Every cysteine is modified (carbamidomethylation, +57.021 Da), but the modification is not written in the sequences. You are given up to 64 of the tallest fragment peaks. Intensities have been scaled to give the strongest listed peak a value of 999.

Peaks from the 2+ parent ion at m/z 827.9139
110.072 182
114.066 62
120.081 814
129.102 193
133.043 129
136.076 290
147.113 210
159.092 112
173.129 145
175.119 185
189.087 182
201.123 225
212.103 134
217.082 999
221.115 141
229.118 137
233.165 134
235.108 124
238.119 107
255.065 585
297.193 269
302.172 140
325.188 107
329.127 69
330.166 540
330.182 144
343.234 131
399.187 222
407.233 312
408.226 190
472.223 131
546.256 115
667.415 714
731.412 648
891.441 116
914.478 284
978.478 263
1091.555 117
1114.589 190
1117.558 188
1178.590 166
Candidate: TDLFSISCPGGIM(+15.99)LK, 0.99
Theoretical neutral mass: 1653.8106 Da
Precursor mass error: +1.6 ppm
Matched intensity: 72%
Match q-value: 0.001
Protein: Apolipoprotein M (Apom, P14630)
Species: Rattus norvegicus
Residues the ladder does not order: T1-D2, P9-I12, M13-L14
Annotated peaks: 120.081 = imm. F; 129.102 = y1-H2O; 133.043 = imm. C(cam); 147.113 = y1; 173.129 = int. SI-CO; 189.087 = a2; 201.123 = int. SI; 212.103 = int. PGG; 217.082 = b2; 229.118 = int. DL; 235.108 = int. FS; 302.172 = a3; 325.188 = int. PGGI; 330.166 = b3; 343.234 = y3-CH4SO; 407.233 = y3; 472.223 = int. PGGIM(+15.99); 546.256 = b5-H2O; 667.415 = y7-CH4SO; 731.412 = y7; 891.441 = y8; 914.478 = y9-CH4SO; 978.478 = y9; 1091.555 = y10; 1114.589 = y11-CH4SO; 1178.590 = y11

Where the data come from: In terms of species, the sample is from Rattus norvegicus. Sample details: method: nanoLC-MS/MS, data-dependent acquisition, label-free. Digestion of the proteins employed trypsin.